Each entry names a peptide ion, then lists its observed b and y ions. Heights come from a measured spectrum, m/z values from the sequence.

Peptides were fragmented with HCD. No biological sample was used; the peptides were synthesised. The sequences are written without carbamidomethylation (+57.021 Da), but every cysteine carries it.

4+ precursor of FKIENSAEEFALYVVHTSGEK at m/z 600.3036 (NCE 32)
147.113 <19> (y1)
379.196 <14> (y7++)
420.209 <15> (y4)
510.261 <88> (y9++)
521.257 <52> (y5)
566.803 <83> (y10++)
602.322 <41> (y11++)
658.315 <77> (y6)
675.856 <23> (y12++)
719.372 <23> (b6)
757.384 <100> (y7)
790.409 <21> (b7)
856.452 <71> (y8)
919.452 <15> (b8)
1019.516 <82> (y9)
1048.495 <43> (b9)
1132.600 <16> (y10)
1203.637 <13> (y11)

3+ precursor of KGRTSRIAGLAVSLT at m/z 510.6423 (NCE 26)
120.066 <37> (y1)
233.150 <9> (y2)
320.182 <2> (y3)
490.287 <1> (y5)
520.820 <2> (b10++)
556.338 <13> (b11++)
605.873 <37> (b12++)
649.389 <75> (b13++)
705.931 <100> (b14++)

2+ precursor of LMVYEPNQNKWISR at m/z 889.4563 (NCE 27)
175.119 <4> (y1)
245.132 <33> (b2)
262.151 <6> (y2)
344.200 <19> (b3)
375.235 <5> (y3)
507.264 <3> (b4)
561.314 <8> (y4)
571.807 <39> (y9++)
636.306 <15> (b5)
636.328 <15> (y10++)
717.860 <26> (y11++)
758.884 <3> (b12++)
767.394 <28> (y12++)
803.452 <5> (y6)
832.914 <10> (y13++)
1045.554 <3> (y8)
1142.607 <100> (y9)
1271.649 <18> (y10)
1434.712 <22> (y11)
1516.762 <5> (b12)
1533.781 <5> (y12)

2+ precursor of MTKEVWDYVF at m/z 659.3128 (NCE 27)
166.086 <100> (y1)
233.095 <3> (b2)
265.155 <31> (y2)
445.707 <8> (b7++)
490.233 <8> (b4)
527.239 <24> (b8++)
589.301 <17> (b5)
775.381 <15> (b6)
890.408 <53> (b7)
1053.471 <89> (b8)
1085.530 <6> (y8)
1152.539 <22> (b9)
1186.578 <5> (y9)

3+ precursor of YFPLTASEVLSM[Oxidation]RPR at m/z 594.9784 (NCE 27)
175.119 <1> (y1)
272.172 <1> (y2)
311.139 <8> (b2)
408.192 <1> (b3)
437.750 <1> (y7++)
502.271 <1> (y8++)
545.787 <2> (y9++)
581.306 <3> (y10++)
631.830 <21> (y11++)
688.372 <8> (y12++)
736.898 <100> (y13++)

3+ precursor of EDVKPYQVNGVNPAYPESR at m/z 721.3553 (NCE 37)
175.119 <17> (y1)
244.627 <5> (y4++)
245.077 <16> (b2)
262.151 <36> (y2)
344.145 <5> (b3)
391.194 <5> (y3)
410.203 <13> (y7++)
430.711 <2> (b7++)
467.225 <2> (y8++)
472.240 <6> (b4)
488.246 <77> (y4)
537.267 <2> (b9++)
545.270 <3> (y10++)
565.777 <6> (b10++)
569.293 <2> (b5)
602.291 <5> (y11++)
651.310 <38> (y5)
722.347 <34> (y6)
732.356 <5> (b6)
797.386 <2> (y14++)
819.400 <100> (y7)
860.415 <11> (b7)
933.442 <51> (y8)
959.483 <6> (b8)
959.495 <6> (y17++)
1032.511 <3> (y9)
1073.526 <2> (b9)
1089.532 <8> (y10)
1130.548 <6> (b10)
1203.575 <5> (y11)
1343.659 <2> (b12)

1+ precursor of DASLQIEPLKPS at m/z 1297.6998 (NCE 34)
187.071 <6> (b2)
203.103 <13> (y2)
274.103 <41> (b3)
331.198 <38> (y3)
387.187 <39> (b4)
444.282 <1> (y4)
515.246 <72> (b5)
541.334 <100> (y5)
628.330 <39> (b6)
670.377 <17> (y6)
757.373 <26> (b7)
783.461 <5> (y7)
854.425 <6> (b8)
911.520 <2> (y8)
967.509 <5> (b9)
1024.604 <1> (y9)
1095.604 <3> (b10)
1111.636 <2> (y10)
1182.673 <4> (y11)
1192.657 <5> (b11)

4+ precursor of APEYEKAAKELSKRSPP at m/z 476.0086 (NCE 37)
116.071 <100> (y1)
169.097 <25> (b2)
213.123 <58> (y2)
392.737 <24> (y7++)
395.231 <22> (y11+++)
521.306 <33> (y9++)
556.825 <41> (y10++)
578.312 <40> (y15+++)
592.343 <80> (y11++)
610.663 <47> (y16+++)
656.391 <68> (y12++)
671.383 <63> (y6)
720.912 <44> (y13++)
784.468 <51> (y7)
802.444 <43> (y14++)
866.965 <28> (y15++)
913.510 <49> (y8)
1183.679 <27> (y11)

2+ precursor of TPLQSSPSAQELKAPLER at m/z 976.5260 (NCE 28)
175.119 <16> (y1)
199.108 <9> (b2)
304.162 <2> (y2)
312.192 <15> (b3)
440.250 <43> (b4)
514.298 <85> (y4)
527.282 <19> (b5)
585.336 <66> (y5)
614.314 <29> (b6)
669.872 <16> (y12++)
713.430 <27> (y6)
756.904 <21> (y14++)
798.399 <2> (b8)
820.934 <37> (y15++)
826.515 <22> (y7)
869.436 <7> (b9)
877.476 <53> (y16++)
926.002 <45> (y17++)
955.557 <13> (y8)
997.495 <6> (b10)
1083.616 <17> (y9)
1126.537 <11> (b11)
1154.653 <8> (y10)
1239.622 <10> (b12)
1241.685 <5> (y11)
1338.738 <100> (y12)
1367.717 <21> (b13)
1425.770 <26> (y13)
1438.754 <27> (b14)
1512.802 <37> (y14)
1640.860 <6> (y15)